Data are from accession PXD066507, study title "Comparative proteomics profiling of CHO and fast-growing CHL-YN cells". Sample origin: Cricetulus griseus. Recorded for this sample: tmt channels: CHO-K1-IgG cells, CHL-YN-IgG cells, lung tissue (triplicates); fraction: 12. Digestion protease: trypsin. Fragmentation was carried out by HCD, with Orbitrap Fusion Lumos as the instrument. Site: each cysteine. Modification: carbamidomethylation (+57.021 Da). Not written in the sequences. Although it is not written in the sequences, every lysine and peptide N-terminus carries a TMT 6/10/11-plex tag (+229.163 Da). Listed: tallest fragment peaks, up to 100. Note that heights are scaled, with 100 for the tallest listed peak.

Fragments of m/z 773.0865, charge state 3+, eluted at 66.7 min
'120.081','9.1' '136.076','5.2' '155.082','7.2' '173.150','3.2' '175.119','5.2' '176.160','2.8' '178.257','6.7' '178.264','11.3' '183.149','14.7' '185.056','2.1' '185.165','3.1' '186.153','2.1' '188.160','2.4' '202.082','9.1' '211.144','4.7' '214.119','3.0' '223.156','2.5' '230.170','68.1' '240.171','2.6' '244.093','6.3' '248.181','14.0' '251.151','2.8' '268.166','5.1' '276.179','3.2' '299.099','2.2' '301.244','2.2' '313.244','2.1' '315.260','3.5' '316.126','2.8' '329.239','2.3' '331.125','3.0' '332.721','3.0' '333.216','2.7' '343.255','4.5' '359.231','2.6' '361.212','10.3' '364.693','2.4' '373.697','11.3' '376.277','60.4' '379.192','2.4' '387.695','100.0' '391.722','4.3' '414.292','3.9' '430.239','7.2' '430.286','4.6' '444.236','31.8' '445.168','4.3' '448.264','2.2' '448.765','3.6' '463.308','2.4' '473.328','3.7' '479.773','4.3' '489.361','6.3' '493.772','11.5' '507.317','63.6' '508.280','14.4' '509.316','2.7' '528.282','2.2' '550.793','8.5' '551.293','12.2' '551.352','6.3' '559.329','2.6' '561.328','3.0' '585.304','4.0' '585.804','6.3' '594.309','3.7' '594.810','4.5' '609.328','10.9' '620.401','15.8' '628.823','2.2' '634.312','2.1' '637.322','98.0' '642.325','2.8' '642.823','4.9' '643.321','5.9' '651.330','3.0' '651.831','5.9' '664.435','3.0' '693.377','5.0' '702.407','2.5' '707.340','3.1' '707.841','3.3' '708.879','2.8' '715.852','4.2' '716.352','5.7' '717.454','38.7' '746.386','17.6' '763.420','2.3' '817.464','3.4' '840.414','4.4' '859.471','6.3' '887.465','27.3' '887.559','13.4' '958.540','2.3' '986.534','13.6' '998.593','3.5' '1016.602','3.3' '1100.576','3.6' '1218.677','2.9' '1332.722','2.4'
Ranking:
1) MFEHLVNSNELGPIMK, probability 99%
PTMs: only the fixed ones; Chemical formula: C98[13C]8H171N23[15N]2O28S2; Explained intensity: 76%; Measured neutral mass: 2316.238 Da; Order not fixed by the main ion series: L11-G12
Labelled peaks: 387.695 = b4++; 637.322 = b3; 230.170 = whole tag; 507.317 = y2; 376.277 = y1; 717.454 = y4; 444.236 = b5++; 887.465 = b5; 620.401 = y3; 183.149 = internal PI-CO; 508.280 = b2; 986.534 = b6; 887.559 = y6; 493.772 = b6++; 609.328 = a3; 361.212 = b1; 120.081 = imm. F; 202.082 = internal NS; 550.793 = b7++; 155.082 = internal GP; 244.093 = internal NE; 859.471 = a5; 643.321 = b9-NH3++ M+1; 716.352 = b10++ M+1; 268.166 = internal LGP; 642.823 = b9-NH3++; 211.144 = internal PI; 594.810 = b8++ M+1; 445.168 = internal NSNE; 715.852 = b10++; 585.304 = b8-H2O++; 594.309 = b8++; 1100.576 = b7; 998.593 = y7-H2O; 1016.602 = y7; 707.841 = b10-NH3++ M+1; 707.340 = b10-NH3++; 331.125 = internal SNE; 651.330 = b9++; 214.119 = internal VN; 642.325 = b9-H2O++; 316.126 = internal NSN; 251.151 = internal HL; 333.216 = a1; 359.231 = y4++; 223.156 = internal HL-CO; 958.540 = a6